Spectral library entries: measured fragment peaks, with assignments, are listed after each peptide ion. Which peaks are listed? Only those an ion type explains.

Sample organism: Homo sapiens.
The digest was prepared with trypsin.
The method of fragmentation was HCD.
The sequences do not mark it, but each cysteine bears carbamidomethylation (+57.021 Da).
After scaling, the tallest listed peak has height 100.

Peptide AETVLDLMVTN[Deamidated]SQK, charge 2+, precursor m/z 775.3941
[129.10,15] = y1-H2O
[130.09,6] = y1-NH3
[147.11,18] = y1
[173.09,38] = a2
[173.13,33] = int TV-CO
[199.07,5] = int TN[Deamidated]-H2O
[201.09,74] = b2
[201.12,36] = int TV
[213.09,15] = int ET-H2O
[217.08,19] = int TN[Deamidated]
[229.12,11] = int LD
[231.10,14] = int ET
[257.16,5] = y2-H2O
[258.15,16] = y2-NH3
[275.17,13] = y2
[284.12,96] = b3-H2O
[302.13,73] = b3
[314.21,5] = int TVL
[328.19,10] = int VLD
[342.20,12] = int LDL
[360.16,11] = int DLM
[362.20,73] = y3
[373.21,9] = a4
[383.19,63] = b4-H2O
[401.20,27] = b4
[459.23,10] = y4-H2O
[477.23,84] = y4
[496.28,12] = b5-H2O
[560.27,18] = y5-H2O
[578.28,93] = y5
[611.30,17] = b6-H2O
[629.32,6] = b6
[659.34,4] = y6-H2O
[677.35,63] = y6
[724.39,13] = b7-H2O
[742.40,5] = b7
[808.39,74] = y7
[921.47,46] = y8
[1018.49,11] = y9-H2O
[1036.50,100] = y9
[1149.58,89] = y10
[1248.65,19] = y11
[1349.70,14] = y12
Confidence in the match: very high, 99%

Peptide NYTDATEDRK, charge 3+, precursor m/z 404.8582
[129.10,9] = y1-H2O
[130.09,3] = y1-NH3
[136.08,70] = Imm-Y
[145.10,4] = int AT-CO
[147.11,4] = y1
[152.11,27] = y2++
[173.09,5] = int AT
[189.09,7] = int TD-CO
[209.63,8] = y3++
[217.08,36] = int TD
[250.12,59] = a2
[261.09,5] = b2-NH3
[265.14,9] = y4-H2O++
[303.22,32] = y2
[324.67,38] = y5++
[360.19,54] = y6++
[408.70,12] = y7-H2O++
[417.71,100] = y7++
[468.23,65] = y8++
[547.29,31] = y4
[549.76,19] = y9++
[648.34,52] = y5
[719.38,42] = y6
[834.40,35] = y7
Confidence in the match: very high, 99%

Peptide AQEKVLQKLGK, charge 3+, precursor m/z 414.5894
[129.10,93] = y1-H2O
[130.09,6] = y1-NH3
[147.11,14] = y1
[172.11,4] = a2
[183.08,37] = b2-NH3
[186.12,5] = y2-H2O
[200.10,35] = b2
[204.13,27] = y2
[240.13,34] = int EK-H2O
[258.14,5] = int EK
[278.68,3] = y5-NH3++
[317.22,32] = y3
[329.14,4] = b3
[339.20,4] = int EKV-H2O
[357.21,12] = int EKV
[390.91,5] = y10+++
[408.92,7] = precursor-NH3+++
[445.31,29] = y4
[457.31,17] = y8++
[512.83,57] = y9-H2O++
[521.83,64] = y9++
[573.37,25] = y5
[576.86,26] = y10-H2O++
[577.35,100] = y10-NH3++
[585.86,14] = y10++
[686.45,42] = y6
[785.52,30] = y7
Confidence in the match: very high, 99%